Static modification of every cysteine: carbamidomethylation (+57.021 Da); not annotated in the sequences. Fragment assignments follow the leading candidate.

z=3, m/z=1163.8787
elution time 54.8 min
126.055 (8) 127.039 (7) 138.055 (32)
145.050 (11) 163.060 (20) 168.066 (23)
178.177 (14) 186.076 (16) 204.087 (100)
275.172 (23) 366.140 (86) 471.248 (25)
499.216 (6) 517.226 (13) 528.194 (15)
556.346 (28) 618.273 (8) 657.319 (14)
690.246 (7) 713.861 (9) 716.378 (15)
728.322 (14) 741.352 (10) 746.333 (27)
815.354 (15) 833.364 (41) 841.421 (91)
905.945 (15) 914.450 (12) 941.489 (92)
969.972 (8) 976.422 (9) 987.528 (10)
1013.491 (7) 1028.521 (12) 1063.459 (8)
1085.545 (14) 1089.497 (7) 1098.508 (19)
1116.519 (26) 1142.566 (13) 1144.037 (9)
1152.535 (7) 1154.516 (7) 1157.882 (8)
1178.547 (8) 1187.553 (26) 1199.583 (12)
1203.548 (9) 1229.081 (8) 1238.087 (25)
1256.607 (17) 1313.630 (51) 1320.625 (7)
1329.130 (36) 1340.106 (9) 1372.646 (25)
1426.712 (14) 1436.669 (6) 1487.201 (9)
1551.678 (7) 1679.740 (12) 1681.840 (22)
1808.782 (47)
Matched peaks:
ion	m/z
y(3)	275.172
y(6)	556.346
y(7)	716.378
y(10)	941.489
y(10)++	471.248
y(11)	1028.521
y(12)	1085.545
y(13)	1142.566
y(14)	1199.583
y(15)	1256.607
y(16)	1313.630
y(16)++	657.319
y(17)	1426.712
y(17)++	713.861
y(20)	1681.840
y(20)++	841.421
y(21)++	905.945
y(23)++	969.972
y(24)++	1013.491
y(27)++	1144.037
y(28)++	1187.553
y(31)++	1329.130
y(32)++	1372.646
y(33)++	1436.669
y(34)++	1487.201
b(6)	517.226
b(7)	618.273
b(8)	746.333
b(9)	833.364
b(12)	1116.519
b(13)	1203.548
b(17)	1551.678
b(19)	1679.740
b(20)	1808.782
y(28)-H2O++	1178.547
y(31)-NH3++	1320.625
b(6)-H2O	499.216
b(8)-H2O	728.322
b(9)-H2O	815.354
b(12)-H2O	1098.508
Peptide candidates:
1) AESSAATQSPSVSSSSSGAEPSALGGGGGSPGACPALGAK, high
PTMs: only the fixed ones; Monoisotopic mass: 3488.5961 Da; Matched intensity: 65%; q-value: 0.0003; Species: Mus musculus; Precursor neutral mass: 3488.614 Da; Residues the ladder does not order: A1-A6, P10-V12, G18-A19, P21-A23, P31-A33, P35-L37, G38-K40

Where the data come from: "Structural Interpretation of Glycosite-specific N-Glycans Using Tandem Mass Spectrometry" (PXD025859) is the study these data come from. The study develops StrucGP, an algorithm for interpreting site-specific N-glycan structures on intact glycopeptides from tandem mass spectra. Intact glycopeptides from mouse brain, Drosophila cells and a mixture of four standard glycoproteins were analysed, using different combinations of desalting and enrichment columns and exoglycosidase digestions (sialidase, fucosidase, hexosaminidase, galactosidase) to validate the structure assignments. The sample: organism: Mus musculus; material: brain; treatment: sialidase. Proteolysis: trypsin. MS instrument: Orbitrap Fusion Lumos | fragmentation: HCD.